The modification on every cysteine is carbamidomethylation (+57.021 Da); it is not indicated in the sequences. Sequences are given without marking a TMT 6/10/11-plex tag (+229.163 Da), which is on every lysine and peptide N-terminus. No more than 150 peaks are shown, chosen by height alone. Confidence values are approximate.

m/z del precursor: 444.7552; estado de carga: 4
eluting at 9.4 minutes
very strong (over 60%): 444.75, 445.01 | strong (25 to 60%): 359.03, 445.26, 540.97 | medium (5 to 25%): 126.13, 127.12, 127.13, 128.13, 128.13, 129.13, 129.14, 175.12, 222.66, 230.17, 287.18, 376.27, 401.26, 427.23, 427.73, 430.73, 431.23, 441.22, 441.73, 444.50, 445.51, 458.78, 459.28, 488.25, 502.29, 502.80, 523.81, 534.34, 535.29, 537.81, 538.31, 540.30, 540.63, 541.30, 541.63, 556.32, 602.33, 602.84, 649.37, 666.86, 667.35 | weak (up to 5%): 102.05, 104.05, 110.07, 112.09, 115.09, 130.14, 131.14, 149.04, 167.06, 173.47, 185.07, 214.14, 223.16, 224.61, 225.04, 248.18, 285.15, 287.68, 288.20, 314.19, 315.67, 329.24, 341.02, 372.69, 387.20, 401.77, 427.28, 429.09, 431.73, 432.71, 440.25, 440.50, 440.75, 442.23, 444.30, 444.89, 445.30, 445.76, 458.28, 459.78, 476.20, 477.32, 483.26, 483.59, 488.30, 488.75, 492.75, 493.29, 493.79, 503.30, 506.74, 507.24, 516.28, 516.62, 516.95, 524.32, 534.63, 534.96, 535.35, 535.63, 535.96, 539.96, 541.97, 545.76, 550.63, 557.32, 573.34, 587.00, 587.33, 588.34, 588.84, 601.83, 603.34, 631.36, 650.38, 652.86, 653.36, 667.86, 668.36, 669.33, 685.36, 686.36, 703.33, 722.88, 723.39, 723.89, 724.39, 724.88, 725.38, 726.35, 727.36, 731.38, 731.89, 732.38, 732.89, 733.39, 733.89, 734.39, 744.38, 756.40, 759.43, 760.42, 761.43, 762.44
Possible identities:
- VKDDSAEEIRR (prob. 99%)
Mods: only the fixed ones
Formula: C69[13C]8H132N20[15N]2O25
Bond coverage: 9 of 10
Species: Chaetomium thermophilum
Stretches of unproven order: I9-R10
Peak identities: 175.12: y1 | 222.66: y3²⁺ | 573.34: y4 | 287.18: y4²⁺ | 430.73: y7²⁺ | 488.25: y8²⁺ | 545.76: y9²⁺ | 724.39: y10²⁺ | 483.26: y10³⁺ | 329.24: b1 | 401.26: b3²⁺ | 458.78: b4²⁺ | 502.29: b5²⁺ | 537.81: b6²⁺ | 602.33: b7²⁺ | 666.86: b8²⁺ | 534.63: b10³⁺ | 314.19: y2-NH3 | 427.28: y3-NH3 | 214.14: y3-NH3²⁺ | 556.32: y4-NH3 | 685.36: y5-NH3 | 756.40: y6-NH3 | 493.29: b5-H2O²⁺ | 440.25: precursor-H2O⁴⁺ | 444.75: precursor⁴⁺ | 102.05: Imm-E | 112.09: Imm-R-NH3 | 230.17: whole tag | 126.13: tag reporter | 127.12: tag reporter | 127.13: tag reporter | 128.13: tag reporter | 128.13: tag reporter | 129.13: tag reporter | 129.14: tag reporter | 130.14: tag reporter | 131.14: tag reporter | 223.16: y3²⁺ M+1 | 287.68: y4²⁺ M+1 | 401.77: b3²⁺ M+1 | 431.23: y7²⁺ M+1 | 431.73: y7²⁺ M+2 | 440.50: precursor-H2O⁴⁺ M+1 | 440.75: precursor-H2O⁴⁺ M+2 | 445.01: precursor⁴⁺ M+1 | 445.26: precursor⁴⁺ M+2 | 445.51: precursor⁴⁺ M+3 | 459.28: b4²⁺ M+1 | 459.78: b4²⁺ M+2 | 483.59: y10³⁺ M+1 | 488.75: y8²⁺ M+1 | 493.79: b5-H2O²⁺ M+1 | 502.80: b5²⁺ M+1 | 503.30: b5²⁺ M+2 | 534.96: b10³⁺ M+1 | 535.29: b10³⁺ M+2 | 535.63: b10³⁺ M+3 | 538.31: b6²⁺ M+1 | 557.32: y4-NH3 M+1 | 602.84: b7²⁺ M+1 | 603.34: b7²⁺ M+2 | 667.35: b8²⁺ M+1 | 667.86: b8²⁺ M+2 | 668.36: b8²⁺ M+3 | 686.36: y5-NH3 M+1

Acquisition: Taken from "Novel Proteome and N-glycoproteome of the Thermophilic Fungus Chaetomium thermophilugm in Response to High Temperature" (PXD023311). Taxonomy: Thermochaetoides thermophila. Experimental condition: strain: CGMCC 3.17990; material: mycelium; medium: CCM medium; time: 3 days growth; temperature: 30, 50 and 55 °C mixed in one TMT set; fraction: 8. Proteins were subjected to digestion with trypsin. Instrument used: Q Exactive Plus. Fragmentation used: HCD.